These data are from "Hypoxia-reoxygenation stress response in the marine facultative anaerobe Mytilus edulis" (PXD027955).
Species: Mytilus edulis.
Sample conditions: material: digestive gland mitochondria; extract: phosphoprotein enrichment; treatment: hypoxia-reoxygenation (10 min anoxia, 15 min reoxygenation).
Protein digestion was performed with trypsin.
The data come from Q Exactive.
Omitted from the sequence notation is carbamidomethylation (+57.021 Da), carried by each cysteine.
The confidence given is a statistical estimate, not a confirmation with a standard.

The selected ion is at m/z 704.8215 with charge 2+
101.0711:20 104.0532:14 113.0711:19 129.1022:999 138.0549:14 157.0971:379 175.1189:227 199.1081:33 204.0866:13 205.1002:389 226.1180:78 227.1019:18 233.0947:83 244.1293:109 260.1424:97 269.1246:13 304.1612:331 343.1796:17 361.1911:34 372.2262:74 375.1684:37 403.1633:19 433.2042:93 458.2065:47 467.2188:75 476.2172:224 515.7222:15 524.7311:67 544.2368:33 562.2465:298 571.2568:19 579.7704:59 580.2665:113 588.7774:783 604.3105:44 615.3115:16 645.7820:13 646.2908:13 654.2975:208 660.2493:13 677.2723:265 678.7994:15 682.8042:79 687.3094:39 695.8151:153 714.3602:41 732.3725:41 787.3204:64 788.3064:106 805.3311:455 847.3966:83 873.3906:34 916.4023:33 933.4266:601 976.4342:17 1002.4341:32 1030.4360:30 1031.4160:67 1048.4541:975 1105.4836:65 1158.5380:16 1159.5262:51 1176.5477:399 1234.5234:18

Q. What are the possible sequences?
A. TMKDKQDEEER (confidence 99%)

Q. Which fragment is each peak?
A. 1048.4541 y8, 588.7774 y9 2+, 933.4266 y7, 805.3311 y6, 1176.5477 y9, 205.1002 a2, 304.1612 y2, 562.2465 y4, 677.2723 y5, 175.1189 y1, 476.2172 b4, 654.2975 y10 2+, 695.8151 parent-H2O 2+, 580.2665 y9-NH3 2+, 244.1293 internal KD, 788.3064 y6-NH3, 260.1424 internal MK, 433.2042 y3, 233.0947 b2, 847.3966 b7, 467.2188 y7 2+, 372.2262 internal KDK, 524.7311 y8 2+, 1105.4836 b9, 787.3204 y6-H2O, 579.7704 y9-H2O 2+, 1159.5262 y9-NH3, 458.2065 b4-H2O, 604.3105 b5, 732.3725 b6, 714.3602 b6-H2O, 375.1684 internal MKD, 361.1911 b3, 544.2368 y4-H2O, 916.4023 y7-NH3, 1030.4360 y8-H2O, 101.0711 imm. Q, 1234.5234 b10, 976.4342 b8, 343.1796 b3-H2O, 1158.5380 y9-H2O, 515.7222 y8-H2O 2+, 104.0532 imm. M, 645.7820 y10-NH3 2+, 660.2493 y5-NH3

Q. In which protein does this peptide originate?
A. Calreticulin (MEDL_18512, A0A8S3R7D4), residues 356 to 366.

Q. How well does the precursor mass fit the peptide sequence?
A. Error in ppm: -1.1 (calculated m/z 704.8223).

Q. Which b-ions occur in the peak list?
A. b2, b3, b4, b5, b6, b7, b8, b9 and b10.

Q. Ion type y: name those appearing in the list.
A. y1, y2, y3, y4, y5, y6, y7, y8, y9 and y10.